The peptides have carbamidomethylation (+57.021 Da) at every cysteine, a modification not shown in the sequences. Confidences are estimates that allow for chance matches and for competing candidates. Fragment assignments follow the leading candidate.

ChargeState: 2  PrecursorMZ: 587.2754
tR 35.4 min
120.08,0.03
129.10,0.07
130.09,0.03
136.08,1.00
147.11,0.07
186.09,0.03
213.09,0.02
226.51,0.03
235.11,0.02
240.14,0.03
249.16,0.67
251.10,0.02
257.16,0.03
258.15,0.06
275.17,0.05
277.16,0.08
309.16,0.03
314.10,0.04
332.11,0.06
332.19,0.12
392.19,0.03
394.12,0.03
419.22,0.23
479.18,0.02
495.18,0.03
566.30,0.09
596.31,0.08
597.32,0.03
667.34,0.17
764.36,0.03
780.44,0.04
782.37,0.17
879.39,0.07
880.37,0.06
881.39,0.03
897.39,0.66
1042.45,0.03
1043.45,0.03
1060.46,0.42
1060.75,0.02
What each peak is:
147.11,y1 +K
275.17,y2 +Q
332.19,y3 +G
419.22,y4 +S
566.30,y5 +F
667.34,y6 +T
782.37,y7 +D
897.39,y8 +D
1060.46,y9 +Y
277.16,b2 +IY
129.10,y1-18
130.09,y1-17
257.16,y2-18
258.15,y2-17
764.36,y7-18
879.39,y8-18
880.37,y8-17
1042.45,y9-18
249.16,a2
186.09,int(GQ)
235.11,int(FS)
314.10,int(DDT-18)
332.11,int(DDT)
479.18,int(DDTF)
495.18,int(YDDT)
120.08,F immonium
136.08,Y immonium
1043.45,y9-18 13C
Proposed peptide: IYDDTFSGQK - firm, 99%
Elemental formula: C52H76N12O19; Mass error: +1.1 ppm; Share of listed intensity explained: 92%; Bond coverage: 9 of 9; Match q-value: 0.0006

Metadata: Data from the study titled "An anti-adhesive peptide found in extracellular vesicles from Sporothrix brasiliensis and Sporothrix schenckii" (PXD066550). Sample origin: Sporothrix sp. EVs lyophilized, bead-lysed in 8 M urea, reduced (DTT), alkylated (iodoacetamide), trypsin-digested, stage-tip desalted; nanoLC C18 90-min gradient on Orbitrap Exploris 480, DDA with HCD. Peptides were produced with trypsin as the protease. Setup: Orbitrap Exploris 480, HCD.